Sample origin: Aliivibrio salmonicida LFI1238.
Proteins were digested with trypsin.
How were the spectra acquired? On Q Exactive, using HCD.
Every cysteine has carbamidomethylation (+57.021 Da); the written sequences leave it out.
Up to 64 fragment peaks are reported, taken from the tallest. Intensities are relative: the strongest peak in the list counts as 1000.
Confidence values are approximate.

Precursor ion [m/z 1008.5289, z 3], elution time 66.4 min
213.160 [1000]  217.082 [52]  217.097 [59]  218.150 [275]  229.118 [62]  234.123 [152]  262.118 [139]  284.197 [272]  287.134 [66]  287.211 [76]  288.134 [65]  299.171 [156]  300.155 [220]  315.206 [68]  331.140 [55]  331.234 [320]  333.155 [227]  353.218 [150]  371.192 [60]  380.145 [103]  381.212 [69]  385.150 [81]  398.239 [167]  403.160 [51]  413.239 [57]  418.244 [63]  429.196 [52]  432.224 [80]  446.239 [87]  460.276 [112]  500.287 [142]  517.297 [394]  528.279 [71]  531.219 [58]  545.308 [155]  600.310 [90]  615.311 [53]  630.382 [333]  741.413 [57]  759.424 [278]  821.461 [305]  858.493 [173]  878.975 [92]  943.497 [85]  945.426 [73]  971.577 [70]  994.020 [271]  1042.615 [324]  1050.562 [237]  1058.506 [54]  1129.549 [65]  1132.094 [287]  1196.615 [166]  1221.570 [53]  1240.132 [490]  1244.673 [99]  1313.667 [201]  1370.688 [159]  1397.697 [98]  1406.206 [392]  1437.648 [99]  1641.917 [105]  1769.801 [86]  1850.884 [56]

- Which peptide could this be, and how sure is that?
  VIANFSEYLTEDQRISDALVELGELAK
ID confidence: confident
Competing matches: nothing close

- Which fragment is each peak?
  {"213.16": "b2", "217.08": "internal SE", "218.15": "y2", "229.12": "internal VE", "234.12": "internal NF-CO", "262.12": "internal NF", "284.20": "b3", "299.17": "internal IAN", "300.16": "internal DAL", "331.23": "y3", "333.16": "internal ANF", "371.19": "internal GELA", "380.15": "internal SEY", "381.21": "b4-NH3", "398.24": "b4", "413.24": "internal ALVE", "429.20": "internal ELGE", "446.24": "internal IANF", "460.28": "y4", "517.30": "y5", "528.28": "b5-NH3", "545.31": "b5", "615.31": "b6-NH3", "630.38": "y6", "741.41": "y7-H2O", "759.42": "y7", "821.46": "y15^2+", "858.49": "y8", "878.98": "y16^2+", "943.50": "y17^2+", "971.58": "y9", "994.02": "y18^2+", "1042.62": "y10", "1050.56": "y19^2+", "1132.09": "y20^2+", "1196.62": "y21^2+", "1240.13": "y22^2+", "1244.67": "y12", "1313.67": "y23^2+", "1370.69": "y24^2+", "1397.70": "y25-NH3^2+", "1406.21": "y25^2+", "1641.92": "y15"}

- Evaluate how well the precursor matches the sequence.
  The mass error is +4.9 ppm, as the calculated m/z is 1008.5239.

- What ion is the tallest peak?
  m/z 213.160 is labelled b2, which refers to the first 2 residues (VI), charge 1+.

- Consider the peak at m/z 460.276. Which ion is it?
  m/z 460.276 is due to y4, that is, the last 4 residues (ELAK), charge 1+.

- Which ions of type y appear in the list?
  y2, y3, y4, y5, y6, y7, y8, y9, y10, y12, y15, y16, y17, y18, y19, y20, y21, y22, y23, y24 and y25.